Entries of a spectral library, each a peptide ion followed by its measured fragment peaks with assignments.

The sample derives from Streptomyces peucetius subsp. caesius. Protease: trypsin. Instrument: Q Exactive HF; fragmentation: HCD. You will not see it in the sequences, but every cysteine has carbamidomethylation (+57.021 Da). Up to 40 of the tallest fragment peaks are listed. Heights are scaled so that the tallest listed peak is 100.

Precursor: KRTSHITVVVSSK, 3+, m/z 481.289
110.07/100[imm. H] 129.10/35[y1-H2O] 130.09/19[y1-NH3] 147.11/20[y1] 169.13/13
175.12/35 193.10/17 195.09/24 201.12/22[internal TV] 215.14/22[internal IT]
234.15/18[y2] 237.14/13 243.13/15 244.17/29 291.68/32
300.19/15[internal TVV] 301.51/23 305.67/44[b5 2+] 321.18/37[y3] 343.21/18
348.22/75 349.21/18 360.20/30 362.22/27[b6 2+] 412.74/17[b7 2+]
420.25/20[y4] 453.27/24[b8-H2O 2+] 462.28/14[b8 2+] 511.81/17[b9 2+] 519.32/26[y5]
582.35/13[a5] 595.84/13 610.34/52[b5] 618.38/23[y6] 624.35/22
652.86/45 673.86/15 702.37/17 719.43/53[y7] 831.41/12
Certainty: secure, 99%

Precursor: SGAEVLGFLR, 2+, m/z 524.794
84.04/15[imm. E-H2O] 84.08/10 86.10/100[imm. L/I] 101.07/11[internal GA-CO] 102.06/11[imm. E]
110.07/9 117.07/8[a2] 120.08/64[imm. F] 129.07/11[internal GA] 129.10/34
130.07/14 136.08/10 143.12/13 145.06/56[b2] 158.09/9[y1-NH3]
159.09/18 171.08/23 173.13/10 175.12/61[y1] 180.10/19
196.14/13 197.13/11 200.14/25 201.09/28[internal AE] 201.12/11
216.10/42[b3] 258.11/10[internal GAE] 270.15/8 271.18/8[y2-NH3] 290.15/12
314.15/9 327.13/11[b4-H2O] 345.14/24[b4] 444.21/8[b5] 492.29/69[y4]
605.38/84[y5] 624.32/14 704.45/50[y6] 791.44/12 833.49/19[y7]
Certainty: secure, 99%

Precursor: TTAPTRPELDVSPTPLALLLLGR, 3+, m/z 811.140
171.11/19[internal LG] 175.10/9 183.15/29[internal PL-CO] 185.09/41[b2-H2O] 199.11/19[internal PT]
203.10/10[b2] 211.14/19[internal PL] 227.10/9[internal PE] 232.14/12[y2] 256.13/17[b3-H2O]
282.18/14[internal PLA] 345.23/14[y3] 355.20/7 395.27/9[internal PLAL] 458.31/22[y4]
483.33/19[y9 2+] 571.39/26[y5] 653.37/12 684.48/26[y6] 755.52/49[y7]
809.41/18 868.60/18[y8] 880.45/13 965.65/100[y9] 979.51/7
995.52/10 1066.73/12 1076.69/9 1079.64/12[y20 2+] 1082.55/52[b10]
1115.15/9[y21 2+] 1145.73/7 1163.75/62[y11] 1181.62/19[b11] 1240.65/11[a12]
1250.61/18 1251.66/7 1251.76/8 1268.65/38[b12] 1466.74/12[b14]
Certainty: secure, 99%